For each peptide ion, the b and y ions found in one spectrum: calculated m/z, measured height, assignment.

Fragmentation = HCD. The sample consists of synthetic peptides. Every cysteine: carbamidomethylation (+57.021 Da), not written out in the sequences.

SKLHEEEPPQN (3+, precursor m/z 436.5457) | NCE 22
588.288 , 999 <b10++>
475.733 , 975 <b8++>
133.061 , 692 <y1>
524.259 , 521 <b9++>
853.405 , 175 <b7>
427.206 , 174 <b7++>
950.458 , 79 <b8>
466.277 , 32 <b4>
724.362 , 27 <b6>
261.119 , 19 <y2>

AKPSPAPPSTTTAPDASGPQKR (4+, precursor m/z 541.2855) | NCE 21
537.609 , 999 <y16+++>
552.314 , 493 <b6>
757.384 , 357 <y15++>
564.294 , 202 <y11++>
655.001 , 179 <y20+++>
325.187 , 175 <b7++>
200.139 , 161 <b2>
614.818 , 152 <y12++>
478.251 , 152 <y9++>
708.857 , 113 <y14++>
665.341 , 107 <y13++>
513.770 , 106 <y10++>
593.639 , 64 <y18+++>
805.910 , 58 <y16++>
276.661 , 35 <b6++>
505.258 , 28 <y15+++>
372.212 , 28 <y7++>
373.713 , 27 <b8++>
518.277 , 26 <b11++>
833.452 , 24 <b9>
443.897 , 24 <y13+++>
417.229 , 22 <b9++>
410.214 , 20 <y12+++>
604.320 , 18 <b13++>
467.753 , 17 <b10++>
889.955 , 16 <y18++>
481.277 , 15 <b5>
568.801 , 15 <b12++>
241.142 , 14 <b5++>
710.359 , 13 <b15++>
384.224 , 12 <b4>
934.499 , 11 <b10>
622.650 , 9 <y19+++>
955.496 , 9 <y9>
319.170 , 7 <y9+++>
376.532 , 6 <y11+++>
743.416 , 5 <y7>
297.192 , 4 <b3>
1035.547 , 4 <b11>
561.288 , 3 <y17+++>
264.666 , 2 <y4++>

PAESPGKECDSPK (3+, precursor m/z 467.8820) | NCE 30
652.793 , 999 <y12++>
509.237 , 908 <y9++>
552.753 , 461 <y10++>
735.298 , 376 <y6>
169.097 , 334 <b2>
331.198 , 294 <y3>
617.274 , 284 <y11++>
244.166 , 205 <y2>
1017.467 , 188 <y9>
536.224 , 166 <b10++>
606.255 , 148 <y5>
147.113 , 138 <y1>
539.246 , 132 <b6>

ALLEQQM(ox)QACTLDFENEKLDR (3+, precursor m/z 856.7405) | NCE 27
185.128 , 999 <b2>
943.425 , 696 <y15++>
770.359 , 653 <y12++>
1071.483 , 544 <y17++>
1136.004 , 517 <y18++>
1192.547 , 510 <y19++>
175.119 , 466 <y1>
869.907 , 465 <y14++>
298.213 , 435 <b3>
1007.454 , 417 <y16++>
805.878 , 346 <y13++>
1050.521 , 326 <y8>
1165.548 , 320 <y9>
690.344 , 311 <y11++>
531.325 , 233 <y4>
583.278 , 226 <y9++>

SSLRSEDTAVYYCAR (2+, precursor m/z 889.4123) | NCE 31
775.358 , 999 <b7>
1003.467 , 842 <y8>
175.119 , 259 <y1>
1046.511 , 250 <b10>
732.313 , 212 <y5>
1334.568 , 197 <y11>
444.257 , 181 <b4>
1209.575 , 159 <b11>
660.331 , 143 <b6>
1118.494 , 143 <y9>
902.419 , 128 <y7>
947.443 , 98 <b9>
569.250 , 95 <y4>
406.187 , 94 <y3>
1247.536 , 92 <y10>
831.382 , 89 <y6>
246.156 , 78 <y2>
1372.638 , 76 <b12>
802.380 , 50 <y13++>
876.406 , 46 <b8>
523.759 , 42 <b10++>
474.225 , 40 <b9++>
745.838 , 39 <y12++>
1603.706 , 32 <b14>
1603.753 , 32 <y13>
175.071 , 30 <b2>
531.289 , 28 <b5>
605.291 , 28 <b11++>
1532.669 , 24 <b13>
845.896 , 17 <y14++>

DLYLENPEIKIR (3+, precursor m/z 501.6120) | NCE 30
755.477 , 999 <y6>
637.859 , 961 <y10++>
556.327 , 655 <y9++>
229.118 , 499 <b2>
998.563 , 456 <y8>
378.242 , 454 <y6++>
499.785 , 448 <y8++>
869.520 , 387 <y7>
435.264 , 325 <y7++>
529.382 , 266 <y4>
175.119 , 229 <y1>
416.298 , 159 <y3>
392.182 , 131 <b3>
658.425 , 112 <y5>
288.203 , 112 <y2>

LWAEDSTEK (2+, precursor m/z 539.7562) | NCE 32
779.342 , 999 <y7>
300.171 , 222 <b2>
965.421 , 187 <y8>
708.305 , 155 <y6>
464.235 , 107 <y4>
579.262 , 98 <y5>
377.203 , 54 <y3>
147.113 , 51 <y1>
276.155 , 42 <y2>
483.214 , 25 <y8++>
371.208 , 17 <b3>

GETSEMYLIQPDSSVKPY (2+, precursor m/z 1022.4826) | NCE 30
892.441 , 999 <y8>
279.134 , 716 <y2>
407.229 , 488 <y3>
1133.584 , 417 <y10>
1246.668 , 374 <y11>
1020.500 , 336 <y9>
911.382 , 295 <b8>
1409.731 , 279 <y12>
798.297 , 191 <b7>
680.361 , 172 <y6>
1024.466 , 149 <b9>
1540.772 , 131 <y13>
635.234 , 131 <b6>
187.071 , 109 <b2>
288.119 , 109 <b3>
504.194 , 108 <b5>
1152.524 , 72 <b10>
593.329 , 51 <y5>
506.297 , 39 <y4>
795.388 , 36 <y7>
375.151 , 32 <b4>
1669.814 , 30 <y14>
182.081 , 21 <y1>
1637.736 , 14 <b15>
1756.846 , 11 <y15>

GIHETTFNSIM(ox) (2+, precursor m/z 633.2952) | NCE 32
166.053 , 999 <y1>
987.453 , 210 <b9>
279.137 , 165 <y2>
437.214 , 143 <b4>
308.172 , 130 <b3>
900.421 , 125 <b8>
639.310 , 119 <b6>
786.378 , 114 <b7>
538.262 , 106 <b5>
494.230 , 52 <b9++>
1100.537 , 37 <b10>
366.169 , 25 <y3>

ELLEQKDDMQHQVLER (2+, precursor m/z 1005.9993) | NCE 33
243.134 , 999 <b2>
1270.584 , 659 <y10>
781.432 , 495 <y6>
1040.531 , 440 <y8>
175.119 , 431 <y1>
417.246 , 421 <y3>
1398.679 , 410 <y11>
1155.557 , 405 <y9>
644.373 , 364 <y5>
516.314 , 308 <y4>
884.936 , 300 <y14++>
909.490 , 246 <y7>
356.218 , 230 <b3>
304.162 , 219 <y2>
828.394 , 219 <y13++>
763.873 , 216 <y12++>
699.843 , 208 <y11++>
485.261 , 158 <b4>
1526.738 , 152 <y12>
1655.781 , 116 <y13>
971.468 , 109 <b8>
856.441 , 88 <b7>
941.478 , 82 <y15++>
613.319 , 59 <b5>
1367.626 , 54 <b11>
1594.753 , 43 <b13>
1495.685 , 41 <b12>
1102.509 , 38 <b9>
1230.567 , 36 <b10>
635.796 , 31 <y10++>
578.282 , 25 <y9++>
748.346 , 23 <b12++>
741.414 , 21 <b6>
1707.837 , 20 <b14>
1836.880 , 17 <b15>
684.317 , 15 <b11++>
1768.865 , 14 <y14>
797.880 , 13 <b13++>

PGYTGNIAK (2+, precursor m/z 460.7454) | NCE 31
823.431 , 999 <y8>
155.081 , 584 <b2>
147.113 , 390 <y1>
603.346 , 362 <y6>
766.409 , 322 <y7>
218.150 , 211 <y2>
502.298 , 173 <y5>
590.257 , 143 <b6>
703.341 , 136 <b7>
318.145 , 130 <b3>
412.219 , 102 <y8++>
419.193 , 55 <b4>
331.234 , 55 <y3>